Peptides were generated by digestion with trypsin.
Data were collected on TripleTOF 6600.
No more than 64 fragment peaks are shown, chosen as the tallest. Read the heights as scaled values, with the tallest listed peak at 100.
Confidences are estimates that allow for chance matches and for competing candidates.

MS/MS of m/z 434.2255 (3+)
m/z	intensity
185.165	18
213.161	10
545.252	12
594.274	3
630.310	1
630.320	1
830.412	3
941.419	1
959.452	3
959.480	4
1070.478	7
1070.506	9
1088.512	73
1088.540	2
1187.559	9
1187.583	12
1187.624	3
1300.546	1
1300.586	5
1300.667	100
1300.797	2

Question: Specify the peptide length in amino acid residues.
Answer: A total of 11 residues.

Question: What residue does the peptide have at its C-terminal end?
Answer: R, arginine.

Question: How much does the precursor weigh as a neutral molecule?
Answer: 1299.655 Da, calculated as (m/z − 1.00728) × 3.

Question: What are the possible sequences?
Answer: LVEETVNHFGR, secure

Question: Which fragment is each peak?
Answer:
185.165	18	a2
213.161	10	b2
545.252	12	?
594.274	3	?
630.310	1	y5
630.320	1	?
830.412	3	y7
941.419	1	?
959.452	3	?
959.480	4	y8
1070.478	7	?
1070.506	9	y9-H2O
1088.512	73	y9
1088.540	2	?
1187.559	9	?
1187.583	12	y10
1187.624	3	?
1300.546	1	?
1300.586	5	?
1300.667	100	precursor
1300.797	2	?

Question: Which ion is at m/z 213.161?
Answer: mz=213.161; ion=b2; description=the first 2 residues (LV), charge 1+

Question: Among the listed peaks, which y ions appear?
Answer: y5, y7, y8, y9 and y10.

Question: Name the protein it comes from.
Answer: 11-beta-hydroxysteroid dehydrogenase A (LOC107949608, A0A1U8NLD5), residues 115 to 125; number of other genes with the same peptide: 1.

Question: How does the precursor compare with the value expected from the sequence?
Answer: We calculate m/z 434.2263, so the error is -1.9 ppm.